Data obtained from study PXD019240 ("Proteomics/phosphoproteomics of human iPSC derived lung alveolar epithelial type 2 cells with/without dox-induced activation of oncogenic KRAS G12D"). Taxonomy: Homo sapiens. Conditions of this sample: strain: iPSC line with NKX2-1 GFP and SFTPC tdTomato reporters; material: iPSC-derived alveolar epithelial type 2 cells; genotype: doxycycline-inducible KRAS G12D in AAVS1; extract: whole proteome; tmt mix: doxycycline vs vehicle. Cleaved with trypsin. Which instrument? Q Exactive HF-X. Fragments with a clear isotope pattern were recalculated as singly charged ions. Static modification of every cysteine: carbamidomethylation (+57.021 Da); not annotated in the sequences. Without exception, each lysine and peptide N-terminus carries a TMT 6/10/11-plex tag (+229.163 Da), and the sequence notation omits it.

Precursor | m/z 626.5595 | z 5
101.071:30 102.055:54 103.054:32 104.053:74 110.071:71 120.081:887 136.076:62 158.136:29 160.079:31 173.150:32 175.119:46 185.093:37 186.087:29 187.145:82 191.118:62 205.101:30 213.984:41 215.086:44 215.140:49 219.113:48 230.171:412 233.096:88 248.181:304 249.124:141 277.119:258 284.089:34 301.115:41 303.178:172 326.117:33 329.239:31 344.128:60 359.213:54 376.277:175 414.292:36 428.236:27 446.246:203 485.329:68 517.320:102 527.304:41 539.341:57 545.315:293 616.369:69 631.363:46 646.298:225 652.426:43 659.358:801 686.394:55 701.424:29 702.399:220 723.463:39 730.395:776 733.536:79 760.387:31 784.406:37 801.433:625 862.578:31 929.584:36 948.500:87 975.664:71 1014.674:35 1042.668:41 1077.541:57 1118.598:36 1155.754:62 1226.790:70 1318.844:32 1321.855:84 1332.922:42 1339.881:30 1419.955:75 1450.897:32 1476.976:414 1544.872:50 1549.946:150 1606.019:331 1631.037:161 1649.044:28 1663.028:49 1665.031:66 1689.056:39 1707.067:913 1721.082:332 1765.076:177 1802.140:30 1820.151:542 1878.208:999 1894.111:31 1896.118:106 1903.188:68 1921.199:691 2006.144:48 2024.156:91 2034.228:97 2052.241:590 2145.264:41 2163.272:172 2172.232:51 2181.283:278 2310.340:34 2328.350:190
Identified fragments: {"1707.067": "y9", "120.081": "immonium F", "659.358": "b4", "730.395": "b5", "1921.199": "y11", "801.433": "b6", "2052.241": "y12", "1820.151": "y10", "1476.976": "y7", "230.171": "tag ion", "1606.019": "y8", "545.315": "b3", "2181.283": "y13", "277.119": "internal-FE", "702.399": "a5", "446.246": "b2", "2328.350": "y14", "376.277": "y1", "2163.272": "y13-H2O", "249.124": "internal-FE-CO", "517.320": "a3", "2034.228": "y12-H2O", "233.096": "internal-MT", "948.500": "b7", "187.145": "internal-TL-CO", "733.536": "y2", "1419.955": "y6", "104.053": "immonium M", "975.664": "y4", "1903.188": "y11-H2O", "191.118": "internal-AF-CO", "1077.541": "b8", "359.213": "b1", "102.055": "immonium E", "215.140": "internal-TL", "219.113": "internal-AF", "631.363": "a4", "215.086": "internal-MT-H2O", "1332.922": "y5", "527.304": "b3-H2O", "1689.056": "y9-H2O", "784.406": "b6-NH3", "2310.340": "y14-H2O", "862.578": "y3", "1802.140": "y10-H2O", "205.101": "internal-MT-CO", "186.087": "internal-NA", "428.236": "b2-H2O"}
Suggested sequence: ESVNAAFEMTLTEGSKLEKK 99%
Precursor error: +0.0 ppm; Intensity explained: 70%; Cleavages seen: 19 of 19; Species: Homo sapiens; Order not shown by the fragments: none